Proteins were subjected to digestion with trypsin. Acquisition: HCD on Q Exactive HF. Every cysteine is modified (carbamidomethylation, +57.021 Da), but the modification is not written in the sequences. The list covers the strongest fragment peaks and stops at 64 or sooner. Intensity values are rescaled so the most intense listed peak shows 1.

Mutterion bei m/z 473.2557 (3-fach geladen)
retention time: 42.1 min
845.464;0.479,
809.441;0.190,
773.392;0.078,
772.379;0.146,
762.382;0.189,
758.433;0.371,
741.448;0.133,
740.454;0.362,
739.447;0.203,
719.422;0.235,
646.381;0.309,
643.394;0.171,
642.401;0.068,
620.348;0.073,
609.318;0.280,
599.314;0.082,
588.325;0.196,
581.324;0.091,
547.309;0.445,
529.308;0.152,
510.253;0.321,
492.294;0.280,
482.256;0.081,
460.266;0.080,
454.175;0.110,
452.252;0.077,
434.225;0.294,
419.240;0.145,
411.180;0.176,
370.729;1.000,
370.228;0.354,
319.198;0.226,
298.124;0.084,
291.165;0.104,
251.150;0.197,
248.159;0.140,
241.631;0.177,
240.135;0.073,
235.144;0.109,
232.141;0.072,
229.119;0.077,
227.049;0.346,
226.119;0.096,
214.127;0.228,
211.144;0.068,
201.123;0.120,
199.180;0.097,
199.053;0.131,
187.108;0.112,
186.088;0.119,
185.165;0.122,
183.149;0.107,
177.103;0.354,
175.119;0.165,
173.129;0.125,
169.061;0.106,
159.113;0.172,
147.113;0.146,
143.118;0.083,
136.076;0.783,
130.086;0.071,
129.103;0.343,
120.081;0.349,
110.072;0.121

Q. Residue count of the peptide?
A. Its length is 12 residues.

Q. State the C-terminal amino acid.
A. Lysine, i.e. K.

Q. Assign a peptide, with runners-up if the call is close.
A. IHCVVYVIDATK
Estimated confidence: secure, 99%
Lower-ranked matches: none close

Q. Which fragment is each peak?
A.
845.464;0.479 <?>,
809.441;0.190 <y7>,
773.392;0.078 <?>,
772.379;0.146 <b6>,
762.382;0.189 <?>,
758.433;0.371 <?>,
741.448;0.133 <?>,
740.454;0.362 <?>,
739.447;0.203 <?>,
719.422;0.235 <?>,
646.381;0.309 <y6>,
643.394;0.171 <?>,
642.401;0.068 <?>,
620.348;0.073 <?>,
609.318;0.280 <b5>,
599.314;0.082 <?>,
588.325;0.196 <?>,
581.324;0.091 <a5>,
547.309;0.445 <y5>,
529.308;0.152 <?>,
510.253;0.321 <b4>,
492.294;0.280 <?>,
482.256;0.081 <a4>,
460.266;0.080 <?>,
454.175;0.110 <?>,
452.252;0.077 <?>,
434.225;0.294 <y4>,
419.240;0.145 <?>,
411.180;0.176 <b3>,
370.729;1.000 <?>,
370.228;0.354 <?>,
319.198;0.226 <y3>,
298.124;0.084 <?>,
291.165;0.104 <?>,
251.150;0.197 <b2>,
248.159;0.140 <y2>,
241.631;0.177 <?>,
240.135;0.073 <?>,
235.144;0.109 <?>,
232.141;0.072 <?>,
229.119;0.077 <?>,
227.049;0.346 <?>,
226.119;0.096 <?>,
214.127;0.228 <?>,
211.144;0.068 <?>,
201.123;0.120 <?>,
199.180;0.097 <?>,
199.053;0.131 <?>,
187.108;0.112 <?>,
186.088;0.119 <?>,
185.165;0.122 <?>,
183.149;0.107 <?>,
177.103;0.354 <?>,
175.119;0.165 <?>,
173.129;0.125 <?>,
169.061;0.106 <?>,
159.113;0.172 <?>,
147.113;0.146 <y1>,
143.118;0.083 <?>,
136.076;0.783 <immonium Y>,
130.086;0.071 <y1-NH3>,
129.103;0.343 <y1-H2O>,
120.081;0.349 <?>,
110.072;0.121 <immonium H>

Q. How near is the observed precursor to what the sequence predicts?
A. m/z (calc) = 473.2551; error = +1.2 ppm.

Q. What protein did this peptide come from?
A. Si:ch211-197g15.10 protein (ifi44f1, A7MBS6), residues 360 to 371; the same sequence is also encoded elsewhere (other genes: 3).

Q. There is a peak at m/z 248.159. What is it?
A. m/z 248.159, ion y2, the last 2 residues (TK), charge 1+.

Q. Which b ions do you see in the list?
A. b2, b3, b4, b5 and b6.